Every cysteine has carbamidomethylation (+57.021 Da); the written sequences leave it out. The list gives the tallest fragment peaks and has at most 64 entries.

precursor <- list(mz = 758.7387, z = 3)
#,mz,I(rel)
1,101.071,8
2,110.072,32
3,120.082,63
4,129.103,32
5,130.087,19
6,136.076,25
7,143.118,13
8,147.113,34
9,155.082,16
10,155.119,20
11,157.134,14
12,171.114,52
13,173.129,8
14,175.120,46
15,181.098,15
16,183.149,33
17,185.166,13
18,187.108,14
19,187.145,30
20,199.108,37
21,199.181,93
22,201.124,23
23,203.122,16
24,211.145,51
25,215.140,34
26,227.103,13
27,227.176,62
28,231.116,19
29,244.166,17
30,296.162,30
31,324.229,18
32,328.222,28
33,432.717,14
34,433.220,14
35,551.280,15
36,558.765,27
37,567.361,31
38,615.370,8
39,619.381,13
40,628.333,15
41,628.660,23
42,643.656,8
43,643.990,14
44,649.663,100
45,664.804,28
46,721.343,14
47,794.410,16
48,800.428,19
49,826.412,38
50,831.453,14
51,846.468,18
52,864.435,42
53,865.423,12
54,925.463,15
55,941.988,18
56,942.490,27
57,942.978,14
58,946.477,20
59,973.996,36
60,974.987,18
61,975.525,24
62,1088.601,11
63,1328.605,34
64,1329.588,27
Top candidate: IITPPTPIIPDDHPLWM(+15.99)SSK
How sure: 90%
Calculated monoisotopic mass: 2273.1766 Da
Explained intensity: 48%
Backbone bonds with an ion: 9 of 19
Source protein: Glycine amidinotransferase, mitochondrial (GATM, P50440)
Position in protein: 337-356
Organism: Homo sapiens
Order taken from the database: P5-T6, P7-I8, P10-D11, D12-H13, P14-S19
Peak assignments: 110.072 is immonium H, 129.103 is y1-H2O+, 130.087 is y1-NH3+, 147.113 is y1+, 199.181 is a2+, 227.176 is b2+, 296.162 is TPP internal, 324.229 is PII internal, 328.222 is b3+, 432.717 is y7++, 433.220 is y7++ iso1, 558.765 is y9++, 619.381 is PPTPII internal, 649.663 is y17+++, 664.804 is y11++, 721.343 is y12++, 794.410 is y14-CH4SO++, 800.428 is y7-CH4SO+, 826.412 is y14++, 864.435 is y7+, 925.463 is y16++, 941.988 is y17-CH4SO++, 942.490 is y17-CH4SO++ iso1, 973.996 is y17++, 1328.605 is y11+

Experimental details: Sampled organism(s): Homo sapiens. Sample conditions: method: Q Exactive, LC-MS/MS. Precursors were fragmented using HCD.